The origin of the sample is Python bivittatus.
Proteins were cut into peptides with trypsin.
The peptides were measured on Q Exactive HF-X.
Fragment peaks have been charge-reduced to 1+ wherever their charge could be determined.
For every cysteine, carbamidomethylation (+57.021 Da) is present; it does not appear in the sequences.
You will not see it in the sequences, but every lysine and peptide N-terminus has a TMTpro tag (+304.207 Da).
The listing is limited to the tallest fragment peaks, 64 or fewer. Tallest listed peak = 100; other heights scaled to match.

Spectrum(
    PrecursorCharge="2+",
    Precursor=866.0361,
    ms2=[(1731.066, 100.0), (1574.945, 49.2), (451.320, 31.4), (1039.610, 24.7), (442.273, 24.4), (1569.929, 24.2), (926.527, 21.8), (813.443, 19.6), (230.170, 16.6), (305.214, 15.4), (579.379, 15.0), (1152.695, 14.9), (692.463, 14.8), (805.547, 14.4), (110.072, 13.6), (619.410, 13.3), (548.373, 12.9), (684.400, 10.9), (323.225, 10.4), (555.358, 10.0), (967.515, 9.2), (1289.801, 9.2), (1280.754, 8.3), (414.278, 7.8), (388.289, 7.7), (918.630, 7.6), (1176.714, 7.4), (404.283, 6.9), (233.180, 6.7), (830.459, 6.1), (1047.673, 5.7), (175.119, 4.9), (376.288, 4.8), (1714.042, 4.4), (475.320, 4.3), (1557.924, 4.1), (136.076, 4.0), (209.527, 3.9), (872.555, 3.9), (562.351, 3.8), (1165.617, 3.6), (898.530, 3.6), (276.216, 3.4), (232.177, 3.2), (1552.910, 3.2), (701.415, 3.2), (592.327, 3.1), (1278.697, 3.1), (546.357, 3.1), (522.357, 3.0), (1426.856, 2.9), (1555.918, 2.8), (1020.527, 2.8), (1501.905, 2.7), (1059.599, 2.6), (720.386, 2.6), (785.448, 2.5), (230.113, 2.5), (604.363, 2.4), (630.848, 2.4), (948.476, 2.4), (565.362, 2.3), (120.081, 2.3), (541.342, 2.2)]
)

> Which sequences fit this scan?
{"HLEEILLQK": 0.99}

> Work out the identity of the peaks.
imm. H 110.072, intact tag 305.214, a1 414.278, b1 442.273, y1 451.320, b2 555.358, y2-NH3 562.351, y2 579.379, b3 684.400, y3 692.463, a4 785.448, y4 805.547, b4 813.443, a5 898.530, y5 918.630, b5 926.527, b6 1039.610, y6 1047.673, b7 1152.695, y7 1176.714, b8 1280.754, y8 1289.801, precursor 1731.066

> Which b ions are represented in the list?
b1, b2, b3, b4, b5, b6, b7 and b8.

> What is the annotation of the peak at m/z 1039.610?
The peak at m/z 1039.610 is the ion b6, which here means the first 6 residues (HLEEIL), charge 1+.

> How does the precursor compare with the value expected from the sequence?
Calculation gives m/z 866.0367, hence an error of -0.6 ppm.

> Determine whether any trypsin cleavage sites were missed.
Missed sites: 0.